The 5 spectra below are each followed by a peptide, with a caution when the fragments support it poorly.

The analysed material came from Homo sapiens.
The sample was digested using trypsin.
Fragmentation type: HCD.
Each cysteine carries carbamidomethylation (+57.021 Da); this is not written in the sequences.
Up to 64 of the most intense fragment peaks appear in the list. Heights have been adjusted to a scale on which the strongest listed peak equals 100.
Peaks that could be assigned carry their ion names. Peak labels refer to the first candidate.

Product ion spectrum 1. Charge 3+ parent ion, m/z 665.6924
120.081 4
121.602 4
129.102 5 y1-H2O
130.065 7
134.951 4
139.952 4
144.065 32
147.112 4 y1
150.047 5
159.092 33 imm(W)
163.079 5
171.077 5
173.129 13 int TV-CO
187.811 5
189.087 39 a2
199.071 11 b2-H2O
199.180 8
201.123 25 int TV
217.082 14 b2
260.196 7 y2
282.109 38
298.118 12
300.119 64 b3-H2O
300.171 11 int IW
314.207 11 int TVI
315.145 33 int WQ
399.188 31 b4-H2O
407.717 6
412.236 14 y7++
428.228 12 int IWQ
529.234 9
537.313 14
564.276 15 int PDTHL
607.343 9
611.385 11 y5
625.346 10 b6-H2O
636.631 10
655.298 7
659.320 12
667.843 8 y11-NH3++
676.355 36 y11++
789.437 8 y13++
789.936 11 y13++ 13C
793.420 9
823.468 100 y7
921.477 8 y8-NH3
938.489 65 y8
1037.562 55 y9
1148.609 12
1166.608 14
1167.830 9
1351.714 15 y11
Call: DTTVIIWQVDPDTHLLK as its M+1 isotope, 0.90
Species: Homo sapiens
Measured neutral mass: 1994.055 Da (M+1 peak)

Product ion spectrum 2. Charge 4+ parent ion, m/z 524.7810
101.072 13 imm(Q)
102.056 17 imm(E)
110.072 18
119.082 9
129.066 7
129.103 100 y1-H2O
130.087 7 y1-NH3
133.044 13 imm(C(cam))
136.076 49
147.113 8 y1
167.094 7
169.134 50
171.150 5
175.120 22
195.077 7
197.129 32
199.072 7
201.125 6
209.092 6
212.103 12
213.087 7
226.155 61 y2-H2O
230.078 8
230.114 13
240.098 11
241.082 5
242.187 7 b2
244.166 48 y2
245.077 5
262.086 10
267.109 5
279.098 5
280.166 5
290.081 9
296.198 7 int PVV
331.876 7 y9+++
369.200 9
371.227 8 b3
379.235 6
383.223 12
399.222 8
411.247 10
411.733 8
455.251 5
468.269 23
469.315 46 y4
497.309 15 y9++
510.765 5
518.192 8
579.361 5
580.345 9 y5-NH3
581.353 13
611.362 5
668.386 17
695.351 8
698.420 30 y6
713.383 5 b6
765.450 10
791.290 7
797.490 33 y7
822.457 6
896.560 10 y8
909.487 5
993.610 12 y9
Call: IKELN(deam)NTCEPVVTQPKPK, 0.80; else IKELNN(deam)TCEPVVTQPKPK, 0.15
Species: Homo sapiens
Measured neutral mass: 2095.095 Da

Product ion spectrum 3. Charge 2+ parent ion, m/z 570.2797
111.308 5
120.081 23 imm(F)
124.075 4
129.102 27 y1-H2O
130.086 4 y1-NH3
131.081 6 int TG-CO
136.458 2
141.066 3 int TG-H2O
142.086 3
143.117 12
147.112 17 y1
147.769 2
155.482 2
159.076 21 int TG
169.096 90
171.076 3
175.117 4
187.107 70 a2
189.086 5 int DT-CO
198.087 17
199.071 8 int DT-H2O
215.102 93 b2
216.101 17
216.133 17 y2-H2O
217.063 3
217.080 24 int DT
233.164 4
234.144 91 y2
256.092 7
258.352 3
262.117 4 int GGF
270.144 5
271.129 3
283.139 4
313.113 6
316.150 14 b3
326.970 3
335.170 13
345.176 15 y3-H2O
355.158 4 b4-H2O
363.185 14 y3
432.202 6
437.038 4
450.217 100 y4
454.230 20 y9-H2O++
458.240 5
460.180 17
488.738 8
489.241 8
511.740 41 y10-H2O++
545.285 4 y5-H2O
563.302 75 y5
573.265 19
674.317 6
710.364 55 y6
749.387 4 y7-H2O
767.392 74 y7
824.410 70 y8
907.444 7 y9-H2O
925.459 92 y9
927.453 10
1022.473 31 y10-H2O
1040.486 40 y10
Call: VDTGGFLSESK, 0.99
Species: Homo sapiens
Measured neutral mass: 1138.545 Da

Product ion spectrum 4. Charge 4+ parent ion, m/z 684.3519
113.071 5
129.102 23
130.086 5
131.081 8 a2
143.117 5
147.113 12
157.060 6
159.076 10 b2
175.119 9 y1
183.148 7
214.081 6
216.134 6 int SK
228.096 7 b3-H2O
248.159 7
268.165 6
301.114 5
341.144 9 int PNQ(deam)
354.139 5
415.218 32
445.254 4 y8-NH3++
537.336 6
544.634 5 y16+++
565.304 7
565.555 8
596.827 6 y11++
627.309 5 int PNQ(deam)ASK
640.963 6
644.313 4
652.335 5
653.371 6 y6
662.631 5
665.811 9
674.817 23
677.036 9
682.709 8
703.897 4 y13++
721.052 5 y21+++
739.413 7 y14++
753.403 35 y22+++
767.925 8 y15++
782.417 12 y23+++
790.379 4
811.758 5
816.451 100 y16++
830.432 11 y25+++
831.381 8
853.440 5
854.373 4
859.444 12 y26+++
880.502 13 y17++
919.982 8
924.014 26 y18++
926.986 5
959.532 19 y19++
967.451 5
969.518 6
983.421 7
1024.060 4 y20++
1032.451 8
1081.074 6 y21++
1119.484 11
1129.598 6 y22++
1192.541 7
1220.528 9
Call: ASSGSSPNQ(deam)ASKPGATLASQPRPPVQGR, 0.70; else ASSGSSPN(deam)QASKPGATLASQPRPPVQGR, 0.30
Species: Homo sapiens
Measured neutral mass: 2733.378 Da

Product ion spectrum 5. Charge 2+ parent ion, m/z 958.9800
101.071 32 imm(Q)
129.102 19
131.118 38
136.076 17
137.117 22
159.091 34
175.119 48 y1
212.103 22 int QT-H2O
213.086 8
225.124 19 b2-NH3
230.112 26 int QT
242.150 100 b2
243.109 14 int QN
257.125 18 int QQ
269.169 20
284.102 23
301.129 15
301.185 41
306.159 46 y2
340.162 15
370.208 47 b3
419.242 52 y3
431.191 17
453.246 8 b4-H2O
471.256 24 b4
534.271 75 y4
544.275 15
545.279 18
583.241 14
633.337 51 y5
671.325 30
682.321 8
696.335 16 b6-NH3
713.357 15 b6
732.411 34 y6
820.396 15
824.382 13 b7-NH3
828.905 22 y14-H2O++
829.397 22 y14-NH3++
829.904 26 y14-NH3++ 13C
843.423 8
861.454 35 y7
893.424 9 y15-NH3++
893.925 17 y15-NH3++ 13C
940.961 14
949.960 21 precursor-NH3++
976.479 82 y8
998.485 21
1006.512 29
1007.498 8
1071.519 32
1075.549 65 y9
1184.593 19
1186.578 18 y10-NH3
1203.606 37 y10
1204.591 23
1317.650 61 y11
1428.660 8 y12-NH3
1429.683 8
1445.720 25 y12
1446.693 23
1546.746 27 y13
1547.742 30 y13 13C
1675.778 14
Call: LQQTQNQVDEVVDIMR as its M+1 isotope, 0.90
Species: Homo sapiens
Measured neutral mass: 1915.945 Da (M+1 peak)